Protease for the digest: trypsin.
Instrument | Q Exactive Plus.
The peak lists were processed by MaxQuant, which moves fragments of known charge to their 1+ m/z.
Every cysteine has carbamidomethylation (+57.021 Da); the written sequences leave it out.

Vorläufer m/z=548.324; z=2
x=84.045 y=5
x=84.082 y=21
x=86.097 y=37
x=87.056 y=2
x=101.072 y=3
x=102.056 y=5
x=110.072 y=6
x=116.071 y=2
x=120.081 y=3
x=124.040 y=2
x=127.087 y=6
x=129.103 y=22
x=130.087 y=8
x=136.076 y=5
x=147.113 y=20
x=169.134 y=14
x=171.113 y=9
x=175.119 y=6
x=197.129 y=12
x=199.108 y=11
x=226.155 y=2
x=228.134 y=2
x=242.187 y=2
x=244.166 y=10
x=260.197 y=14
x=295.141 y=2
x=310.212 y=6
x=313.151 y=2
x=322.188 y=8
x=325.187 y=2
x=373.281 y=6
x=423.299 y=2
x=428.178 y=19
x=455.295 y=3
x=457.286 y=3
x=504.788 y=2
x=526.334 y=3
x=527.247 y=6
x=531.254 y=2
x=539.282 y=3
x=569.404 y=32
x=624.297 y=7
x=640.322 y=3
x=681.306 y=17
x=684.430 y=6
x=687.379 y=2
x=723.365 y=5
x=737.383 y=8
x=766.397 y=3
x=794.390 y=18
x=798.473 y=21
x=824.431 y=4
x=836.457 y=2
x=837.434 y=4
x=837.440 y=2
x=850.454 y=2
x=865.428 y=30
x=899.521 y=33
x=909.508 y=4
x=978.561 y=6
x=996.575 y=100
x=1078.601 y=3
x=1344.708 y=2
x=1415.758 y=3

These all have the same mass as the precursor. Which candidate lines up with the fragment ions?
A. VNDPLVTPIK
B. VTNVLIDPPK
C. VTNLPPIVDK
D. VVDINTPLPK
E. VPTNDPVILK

VPTNDPVILK, listed as E.

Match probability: 0.99
Identified fragments: 84.082 = Imm-K-NH3, 86.097 = Imm-L/I, 87.056 = Imm-N, 129.103 = y(1)-H2O, 130.087 = y(1)-NH3, 147.113 = y(1), 169.134 = a(2), 171.113 = int. PT-CO, 197.129 = b(2), 199.108 = int. PT, 242.187 = y(2)-H2O, 260.197 = y(2), 295.141 = int. PTN-H2O, 310.212 = int. PVI, 313.151 = int. PTN, 373.281 = y(3), 423.299 = int. PVIL, 428.178 = int. PTND, 527.247 = b(5), 569.404 = y(5), 624.297 = b(6), 684.430 = y(6), 723.365 = b(7), 798.473 = y(7), 836.457 = b(8), 899.521 = y(8), 978.561 = y(9)-H2O, 996.575 = y(9)